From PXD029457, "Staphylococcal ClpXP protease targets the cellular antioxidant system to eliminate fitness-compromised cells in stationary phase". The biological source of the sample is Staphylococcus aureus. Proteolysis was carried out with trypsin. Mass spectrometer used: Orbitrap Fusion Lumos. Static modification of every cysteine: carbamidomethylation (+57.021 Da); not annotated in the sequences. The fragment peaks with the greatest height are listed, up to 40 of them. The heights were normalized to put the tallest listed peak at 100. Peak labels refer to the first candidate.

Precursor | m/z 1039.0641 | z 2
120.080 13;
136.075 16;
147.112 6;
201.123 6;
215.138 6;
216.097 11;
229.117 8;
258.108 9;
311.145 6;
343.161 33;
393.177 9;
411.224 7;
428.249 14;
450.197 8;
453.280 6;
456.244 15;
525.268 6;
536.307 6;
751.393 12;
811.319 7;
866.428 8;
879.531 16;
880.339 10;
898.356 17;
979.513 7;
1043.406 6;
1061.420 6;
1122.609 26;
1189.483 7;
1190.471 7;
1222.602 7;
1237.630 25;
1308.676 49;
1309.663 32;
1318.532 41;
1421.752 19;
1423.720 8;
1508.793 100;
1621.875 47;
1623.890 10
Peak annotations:
  879.531 y7
  1122.609 y9 +QD
  1237.630 y10 +D
  1308.676 y11 +A
  1421.752 y12 +I
  1508.793 y13 +S
  1621.875 y14 +I
  229.117 b2 +LD
  343.161 b3 +N
  456.244 b4 +I
  201.123 a2
  428.249 a4
  215.138 internal LT
  136.075 imm(Y)
Candidate sequences:
1) LDNIISIADQDLTYTLLR (0.99)
Modifications: none | Molecular formula: C92H153N23O31 | Theoretical neutral mass: 2076.1103 Da | Mass error: +1.6 ppm | Precursor neutral mass: 2076.114 Da | Order taken from the database: L1-D2, Q10-D11, L12-R18
Looks chimeric with: HDVSNEESYQELLDFSNELDSQFELK/3 at m/z 1039.14, with y1 147.112, y4 536.307, y6 751.393, b7 811.319, y7 866.428, b8 898.356, y8 979.513, b9 1061.420